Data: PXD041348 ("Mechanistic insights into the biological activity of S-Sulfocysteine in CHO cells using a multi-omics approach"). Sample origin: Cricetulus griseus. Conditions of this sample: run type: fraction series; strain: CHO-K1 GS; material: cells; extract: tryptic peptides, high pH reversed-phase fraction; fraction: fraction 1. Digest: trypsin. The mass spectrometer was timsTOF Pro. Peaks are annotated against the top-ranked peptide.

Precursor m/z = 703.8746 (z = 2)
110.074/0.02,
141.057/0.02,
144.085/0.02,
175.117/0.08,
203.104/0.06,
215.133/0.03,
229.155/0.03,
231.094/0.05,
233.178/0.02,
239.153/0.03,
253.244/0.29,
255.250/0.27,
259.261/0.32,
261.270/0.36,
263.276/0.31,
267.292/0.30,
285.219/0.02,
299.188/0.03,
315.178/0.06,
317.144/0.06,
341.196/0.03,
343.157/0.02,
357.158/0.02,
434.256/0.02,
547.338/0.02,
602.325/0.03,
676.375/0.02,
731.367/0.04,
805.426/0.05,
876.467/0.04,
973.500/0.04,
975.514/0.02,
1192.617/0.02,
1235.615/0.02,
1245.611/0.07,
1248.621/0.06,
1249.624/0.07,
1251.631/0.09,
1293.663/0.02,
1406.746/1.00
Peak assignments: 175.12 is y1 +R, 602.33 is y6, 731.37 is y7 +E, 973.50 is y9 +LE, 434.26 is b1 +[TMTpro]-E, 547.34 is b2 +L, 676.38 is b3 +E, 805.43 is b4 +E, 876.47 is b5 +A, 975.51 is b6 +V, 1406.75 is precursor
First choice: [TMTpro]-ELEEAVAGER, probable
Modified residues: a TMTpro tag on the N-terminus
Precursor error: -1.9 ppm
Explained intensity: 33%
Neutral mass: 1405.735 Da
Residues whose order the peaks leave open: A7-E9